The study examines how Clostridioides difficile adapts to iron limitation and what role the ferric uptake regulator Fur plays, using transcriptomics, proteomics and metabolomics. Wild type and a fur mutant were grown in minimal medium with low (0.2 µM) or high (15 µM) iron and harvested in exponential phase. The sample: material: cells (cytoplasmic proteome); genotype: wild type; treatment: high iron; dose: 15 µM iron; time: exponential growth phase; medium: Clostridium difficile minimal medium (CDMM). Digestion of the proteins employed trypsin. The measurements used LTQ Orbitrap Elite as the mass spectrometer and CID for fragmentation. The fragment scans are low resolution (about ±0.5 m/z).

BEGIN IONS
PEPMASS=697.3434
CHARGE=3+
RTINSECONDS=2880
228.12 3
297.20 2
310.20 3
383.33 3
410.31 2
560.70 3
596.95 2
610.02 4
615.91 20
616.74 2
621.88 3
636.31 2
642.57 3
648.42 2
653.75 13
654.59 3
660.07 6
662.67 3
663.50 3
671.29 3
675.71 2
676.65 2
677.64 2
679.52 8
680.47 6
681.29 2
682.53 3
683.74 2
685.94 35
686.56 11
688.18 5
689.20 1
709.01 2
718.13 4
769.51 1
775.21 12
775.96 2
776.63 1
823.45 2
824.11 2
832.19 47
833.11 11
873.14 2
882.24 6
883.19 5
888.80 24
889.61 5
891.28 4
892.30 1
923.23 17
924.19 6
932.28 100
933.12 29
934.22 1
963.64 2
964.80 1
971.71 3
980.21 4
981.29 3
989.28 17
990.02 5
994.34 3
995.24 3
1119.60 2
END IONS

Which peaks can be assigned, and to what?
  310.20 y2 +YK
  610.02 y10++
  718.13 y12++ +ES
  775.21 y13++ +N
  832.19 y14++ +N
  888.80 y15++ +L
  932.28 y16++ +S
  989.28 y17++ +N
  228.12 b2 +LN
  923.23 y16-H2O++
  615.91 y16-H2O+++
  653.75 y11++ or y17-H2O+++

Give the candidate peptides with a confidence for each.
LNSLNNESVSQTIHNEYK
How sure: near certain, 99%

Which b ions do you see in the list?
b2.

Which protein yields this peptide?
Sporulation protein (SAMEA1402399_00006, A0AB74Q5F0), residues 256 to 273; the same sequence is also encoded elsewhere (other genes: 3).

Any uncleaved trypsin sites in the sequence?
Missed cleavages: none.